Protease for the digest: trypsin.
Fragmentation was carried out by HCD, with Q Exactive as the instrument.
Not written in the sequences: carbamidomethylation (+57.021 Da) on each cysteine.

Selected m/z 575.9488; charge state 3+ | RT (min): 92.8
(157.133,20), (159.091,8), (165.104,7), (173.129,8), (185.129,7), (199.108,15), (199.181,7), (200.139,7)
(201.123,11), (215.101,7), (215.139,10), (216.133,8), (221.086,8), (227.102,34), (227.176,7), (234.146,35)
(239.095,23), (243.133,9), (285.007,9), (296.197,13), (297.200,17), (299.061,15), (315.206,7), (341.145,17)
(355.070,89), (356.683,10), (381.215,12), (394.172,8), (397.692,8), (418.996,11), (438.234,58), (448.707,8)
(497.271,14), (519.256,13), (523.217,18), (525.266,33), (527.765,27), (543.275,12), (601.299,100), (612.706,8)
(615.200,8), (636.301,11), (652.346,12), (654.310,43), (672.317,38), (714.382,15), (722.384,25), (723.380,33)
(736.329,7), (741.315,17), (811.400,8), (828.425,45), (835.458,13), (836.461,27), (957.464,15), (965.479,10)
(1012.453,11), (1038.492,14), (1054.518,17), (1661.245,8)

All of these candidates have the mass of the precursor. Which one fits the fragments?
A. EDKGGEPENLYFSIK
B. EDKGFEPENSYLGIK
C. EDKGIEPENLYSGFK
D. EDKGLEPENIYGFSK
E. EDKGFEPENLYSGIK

Best fit: D

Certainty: confident
Explained peaks: 234.146: y2 | 381.215: y3 | 438.234: y4 | 601.299: y5 | 714.382: y6 | 828.425: y7 | 957.464: y8 | 1054.518: y9 | 527.765: y9^2+ | 543.275: b5 | 672.317: b6 | 1012.453: b9 | 216.133: y2-H2O | 811.400: y7-NH3 | 519.256: y9-NH3^2+ | 525.266: b5-H2O | 654.310: b6-H2O | 636.301: b11-NH3^2+ | 199.108: int(EP-CO) | 215.139: int(LE-CO) | 227.102: int(EP) | 243.133: int(LE) | 341.145: int(PEN)